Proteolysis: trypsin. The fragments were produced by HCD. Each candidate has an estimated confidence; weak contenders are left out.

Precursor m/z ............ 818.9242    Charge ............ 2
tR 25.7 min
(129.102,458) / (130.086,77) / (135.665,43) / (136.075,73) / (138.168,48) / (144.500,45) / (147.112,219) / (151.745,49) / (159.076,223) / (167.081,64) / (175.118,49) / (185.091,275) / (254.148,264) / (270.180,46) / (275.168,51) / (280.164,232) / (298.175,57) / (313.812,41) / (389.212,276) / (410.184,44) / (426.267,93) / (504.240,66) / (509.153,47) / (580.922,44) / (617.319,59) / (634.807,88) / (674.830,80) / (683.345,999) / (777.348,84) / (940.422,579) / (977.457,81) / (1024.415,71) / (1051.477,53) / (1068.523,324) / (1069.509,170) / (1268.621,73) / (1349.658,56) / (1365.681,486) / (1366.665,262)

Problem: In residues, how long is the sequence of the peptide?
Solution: Residue count: 15.

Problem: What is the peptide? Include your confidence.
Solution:
#1 ASIPSIKYC[+57.0215]LDNGAK, 99%

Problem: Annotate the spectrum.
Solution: 147.112 is y1, 275.168 is y3, 389.212 is y4, 504.240 is y5, 617.319 is y6, 777.348 is y7, 940.422 is y8, 1068.523 is y9, 1268.621 is y11, 634.807 is y11^2, 1365.681 is y12, 683.345 is y12^2, 159.076 is b2, 129.102 is y1-H2O, 130.086 is y1-NH3, 1051.477 is y9-NH3, 674.830 is y12-NH3^2, 254.148 is b3-H2O, 167.081 is internal-PS-H2O, 185.091 is internal-PS, 280.164 is internal-SIP-H2O, 298.175 is internal-SIP, 426.267 is internal-PSIK, 136.075 is Y immonium

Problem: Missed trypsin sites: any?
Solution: After K7; 1 in total.

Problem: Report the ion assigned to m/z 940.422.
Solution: The peak at m/z 940.422 belongs to y8, i.e. the last 8 residues (YCLDNGAK), charge 1+.

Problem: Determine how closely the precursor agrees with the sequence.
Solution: The calculated value is m/z 818.9218, and the resulting error is +2.9 ppm.

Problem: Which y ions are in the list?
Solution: y1, y3, y4, y5, y6, y7, y8, y9, y11 and y12.